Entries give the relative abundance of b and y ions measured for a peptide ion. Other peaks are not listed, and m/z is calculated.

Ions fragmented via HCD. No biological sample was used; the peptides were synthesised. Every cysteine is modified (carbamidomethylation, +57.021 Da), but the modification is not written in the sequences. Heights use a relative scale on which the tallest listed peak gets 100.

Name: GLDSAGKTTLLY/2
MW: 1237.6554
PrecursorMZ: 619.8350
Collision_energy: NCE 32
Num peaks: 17
171.113 37 b2
182.081 100 y1
286.140 17 b3
295.165 42 y2
373.172 7 b4
416.214 6 b9++
444.209 8 b5
501.230 6 b6
629.325 12 b7
730.373 13 b8
795.461 21 y7
831.421 43 b9
866.498 6 y8
944.505 89 b10
953.530 9 y9
1057.589 24 b11
1068.557 14 y10

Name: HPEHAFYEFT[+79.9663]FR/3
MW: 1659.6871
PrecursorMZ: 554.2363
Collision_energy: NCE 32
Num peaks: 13
175.119 48 y1
251.114 100 b4++
286.632 89 b5++
322.187 55 y2
360.167 64 b6++
364.162 37 b3
501.220 74 b4
506.220 28 b8++
572.258 81 b5
650.270 18 y4
719.326 57 b6
779.312 19 y5
942.376 21 y6

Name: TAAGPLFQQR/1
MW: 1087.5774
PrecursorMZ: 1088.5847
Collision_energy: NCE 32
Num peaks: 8
175.119 100 y1
303.178 31 y2
578.305 32 y4
658.356 31 b7
786.414 25 b8
788.441 22 y6
845.463 20 y7
916.500 18 y8

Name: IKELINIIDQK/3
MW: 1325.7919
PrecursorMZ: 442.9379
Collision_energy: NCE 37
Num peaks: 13
147.113 42 y1
242.186 24 b2
275.171 100 y2
356.224 10 b6++
371.229 47 b3
390.198 100 y3
484.313 46 b4
503.282 90 y4
597.397 14 b5
616.366 22 y5
711.440 19 b6
730.409 12 y6
824.524 5 b7

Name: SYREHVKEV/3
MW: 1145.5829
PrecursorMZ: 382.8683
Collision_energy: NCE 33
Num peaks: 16
118.086 19 y1
251.103 4 b2
306.179 2 y5++
337.156 38 b5++
375.224 17 y3
386.690 9 b6++
407.204 20 b3
448.751 3 y7++
450.738 16 b7++
474.292 4 y4
515.259 14 b8++
530.283 2 y8++
536.246 16 b4
673.305 100 b5
772.374 44 b6
900.469 2 b7

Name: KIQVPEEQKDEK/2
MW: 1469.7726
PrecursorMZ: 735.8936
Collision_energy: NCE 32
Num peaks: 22
147.113 2 y1
242.186 4 b2
276.155 13 y2
370.245 11 b3
391.182 6 y3
469.313 22 b4
501.741 6 y8++
519.277 5 y4
598.320 4 b10++
615.304 3 y10++
647.336 5 y5
662.841 4 b11++
671.846 5 y11++
776.378 6 y6
824.451 2 b7
905.421 4 y7
1002.474 100 y8
1080.605 3 b9
1101.542 19 y9
1195.632 5 b10
1229.601 15 y10
1342.685 9 y11

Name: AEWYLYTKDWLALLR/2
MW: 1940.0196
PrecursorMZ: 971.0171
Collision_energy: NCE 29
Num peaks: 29
175.119 19 y1
201.087 15 b2
288.203 9 y2
387.166 100 b3
401.287 11 y3
472.324 16 y4
507.808 2 y8++
550.230 49 b4
558.332 4 y9++
585.408 10 y5
639.864 13 y10++
663.314 25 b5
696.406 24 y11++
771.488 38 y6
777.938 34 y12++
826.377 9 b6
870.977 51 y13++
886.515 42 y7
927.425 4 b7
935.499 8 y14++
1014.609 34 y8
1115.657 67 y9
1170.547 7 b9
1278.720 90 y10
1356.626 1 b10
1391.805 44 y11
1469.710 1 b11
1554.868 18 y12
1740.947 2 y13